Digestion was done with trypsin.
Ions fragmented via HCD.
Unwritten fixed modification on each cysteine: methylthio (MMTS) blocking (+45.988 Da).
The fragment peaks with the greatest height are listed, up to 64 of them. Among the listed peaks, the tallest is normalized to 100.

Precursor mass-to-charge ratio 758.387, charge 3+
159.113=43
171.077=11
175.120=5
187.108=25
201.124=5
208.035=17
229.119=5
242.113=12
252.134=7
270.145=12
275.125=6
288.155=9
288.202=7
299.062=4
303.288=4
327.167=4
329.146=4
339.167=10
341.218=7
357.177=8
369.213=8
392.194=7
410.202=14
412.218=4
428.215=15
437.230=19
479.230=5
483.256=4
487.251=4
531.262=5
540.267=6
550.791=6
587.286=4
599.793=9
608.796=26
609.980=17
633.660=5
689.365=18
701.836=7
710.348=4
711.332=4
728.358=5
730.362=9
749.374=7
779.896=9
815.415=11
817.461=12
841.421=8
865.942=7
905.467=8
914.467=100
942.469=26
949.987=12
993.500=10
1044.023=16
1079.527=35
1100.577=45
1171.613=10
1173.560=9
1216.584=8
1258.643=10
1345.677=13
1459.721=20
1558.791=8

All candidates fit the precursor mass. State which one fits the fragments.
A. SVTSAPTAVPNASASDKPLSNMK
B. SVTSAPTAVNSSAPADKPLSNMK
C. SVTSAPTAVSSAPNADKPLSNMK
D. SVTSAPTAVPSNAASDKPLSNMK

Answer: B

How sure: almost certain, 99%
What each peak is:
y18^2 914.47
y10 1100.58
a2 159.11
b2 187.11
y14 1459.72
y6 689.37
y21^2 1044.02
b5-H2O 428.22
y13 1345.68
y19^2 949.99
b3-H2O 270.15
y7 817.46
y16^2 815.42
y11 1171.61
y20^2 993.50
y12 1258.64
b3 288.16
y15^2 779.90
y14^2 730.36
int PTAV 369.21
y15 1558.79
b18^2 841.42
y18-H2O^2 905.47
b4-H2O 357.18
y17^2 865.94
y3 392.19
y10^2 550.79
int VT 201.12
y4 479.23
int PADK 412.22
int SAPA 327.17
int PTAVN 483.26